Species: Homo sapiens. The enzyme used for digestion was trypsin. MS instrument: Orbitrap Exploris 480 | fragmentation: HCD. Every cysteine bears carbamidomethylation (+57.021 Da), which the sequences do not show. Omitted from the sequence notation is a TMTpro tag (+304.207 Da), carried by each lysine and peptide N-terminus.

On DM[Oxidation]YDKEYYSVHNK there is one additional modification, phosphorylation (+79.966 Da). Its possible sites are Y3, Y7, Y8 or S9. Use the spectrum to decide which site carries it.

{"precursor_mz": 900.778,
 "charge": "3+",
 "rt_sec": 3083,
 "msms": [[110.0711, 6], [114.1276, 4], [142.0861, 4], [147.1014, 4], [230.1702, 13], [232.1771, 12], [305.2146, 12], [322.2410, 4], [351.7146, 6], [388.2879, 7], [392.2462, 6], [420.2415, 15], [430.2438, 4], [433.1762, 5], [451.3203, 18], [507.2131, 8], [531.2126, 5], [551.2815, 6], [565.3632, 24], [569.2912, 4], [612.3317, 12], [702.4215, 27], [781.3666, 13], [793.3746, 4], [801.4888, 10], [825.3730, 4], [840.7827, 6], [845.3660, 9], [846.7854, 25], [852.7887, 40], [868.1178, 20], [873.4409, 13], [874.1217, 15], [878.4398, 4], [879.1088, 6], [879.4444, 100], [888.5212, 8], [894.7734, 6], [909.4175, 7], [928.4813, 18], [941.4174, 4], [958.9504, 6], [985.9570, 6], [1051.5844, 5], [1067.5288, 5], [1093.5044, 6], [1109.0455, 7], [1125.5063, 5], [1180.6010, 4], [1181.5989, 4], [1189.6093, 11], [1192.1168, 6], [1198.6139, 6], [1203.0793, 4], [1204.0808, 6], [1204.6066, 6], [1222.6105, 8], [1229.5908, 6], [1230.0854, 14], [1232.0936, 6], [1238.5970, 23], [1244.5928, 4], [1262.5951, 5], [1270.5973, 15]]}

Take b7++ at 825.3730 and y6 at 1051.5844: this evidence fits Y7 and not Y8. Compatible with b7++ at 825.3730, y5 at 888.5212 and y6 at 1051.5844: Y7. Not compatible: S9. Placement on Y7 fits b4 at 845.3660 and y9++ at 928.4813; placement on Y3 does not. The modification is placed on Y7, which gives DM[Oxidation]YDKEY[Phospho]YSVHNK.

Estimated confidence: very high, 98%
Labelled peaks:
imm. H: 110.0711
tag ion: 305.2146
y3++: 351.7146
a1: 392.2462
b1: 420.2415
y1: 451.3203
y2: 565.3632
y3: 702.4215
b4-CH4SO: 781.3666
y4: 801.4888
b7++: 825.3730
b4: 845.3660
precursor-H3PO4+++: 868.1178
precursor-CH4SO+++: 879.4444
y5: 888.5212
precursor-H2O+++: 894.7734
y9++: 928.4813
b9-H2O++: 941.4174
y6: 1051.5844
y11++: 1067.5288
b12++: 1125.5063